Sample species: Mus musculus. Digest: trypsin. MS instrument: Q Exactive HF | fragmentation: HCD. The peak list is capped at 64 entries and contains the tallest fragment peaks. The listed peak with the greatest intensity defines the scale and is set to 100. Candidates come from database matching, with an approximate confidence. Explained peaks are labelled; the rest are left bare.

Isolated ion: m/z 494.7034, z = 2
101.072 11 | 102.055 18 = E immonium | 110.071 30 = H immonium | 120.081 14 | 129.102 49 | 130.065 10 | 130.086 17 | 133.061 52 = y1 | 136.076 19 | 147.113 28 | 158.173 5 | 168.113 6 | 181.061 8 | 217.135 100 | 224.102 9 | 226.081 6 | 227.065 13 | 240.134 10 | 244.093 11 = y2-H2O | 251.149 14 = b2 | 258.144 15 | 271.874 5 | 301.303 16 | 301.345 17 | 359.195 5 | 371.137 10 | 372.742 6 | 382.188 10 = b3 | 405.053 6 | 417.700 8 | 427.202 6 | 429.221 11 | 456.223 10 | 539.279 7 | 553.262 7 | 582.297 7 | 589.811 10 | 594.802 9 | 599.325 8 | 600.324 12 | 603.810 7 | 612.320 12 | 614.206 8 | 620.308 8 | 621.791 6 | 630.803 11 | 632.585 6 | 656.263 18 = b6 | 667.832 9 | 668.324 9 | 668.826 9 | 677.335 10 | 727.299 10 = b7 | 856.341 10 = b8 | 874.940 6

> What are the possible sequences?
{"IHMGNCAEN": "confident, 99%"}

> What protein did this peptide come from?
Acetyl-CoA acetyltransferase, mitochondrial (Acat1, Q8QZT1), residues 188 to 196.

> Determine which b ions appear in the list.
b2, b3, b6, b7 and b8.